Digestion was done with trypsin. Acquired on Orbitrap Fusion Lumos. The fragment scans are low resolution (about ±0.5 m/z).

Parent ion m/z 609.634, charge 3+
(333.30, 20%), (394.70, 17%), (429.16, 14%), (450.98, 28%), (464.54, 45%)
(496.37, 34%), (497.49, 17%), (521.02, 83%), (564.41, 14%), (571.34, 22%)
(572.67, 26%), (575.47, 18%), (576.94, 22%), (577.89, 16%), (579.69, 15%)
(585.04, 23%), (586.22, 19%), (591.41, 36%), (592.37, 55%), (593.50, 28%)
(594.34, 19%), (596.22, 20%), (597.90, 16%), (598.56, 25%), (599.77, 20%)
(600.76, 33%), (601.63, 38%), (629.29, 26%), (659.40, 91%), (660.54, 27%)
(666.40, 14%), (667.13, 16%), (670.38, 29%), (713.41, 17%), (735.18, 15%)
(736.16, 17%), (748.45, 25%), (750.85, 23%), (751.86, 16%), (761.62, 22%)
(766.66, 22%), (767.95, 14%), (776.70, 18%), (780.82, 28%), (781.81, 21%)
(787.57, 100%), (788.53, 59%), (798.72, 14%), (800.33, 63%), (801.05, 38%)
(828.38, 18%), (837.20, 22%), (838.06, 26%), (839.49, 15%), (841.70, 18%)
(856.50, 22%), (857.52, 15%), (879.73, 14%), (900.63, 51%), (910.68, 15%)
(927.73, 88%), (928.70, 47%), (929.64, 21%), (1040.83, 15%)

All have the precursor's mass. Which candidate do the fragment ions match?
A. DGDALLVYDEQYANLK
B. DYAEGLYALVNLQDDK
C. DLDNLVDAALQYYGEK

Answer: C

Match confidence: very strong
Interpreted peaks:
mz,ion
333.30,y3+
496.37,y4+
659.40,y5+
787.57,y6+
900.63,y7+
450.98,y7++
579.69,y10++
629.29,y11++
800.33,y14++
571.34,b5+
670.38,b6+
429.16,b8++
927.73,b9+
464.54,b9++
1040.83,b10+
521.02,b10++
585.04,b11++
666.40,b12++
776.70,b14++
856.50,b8+ or y15++
660.54,y5+ iso1
788.53,y6+ iso1
928.70,b9+ iso1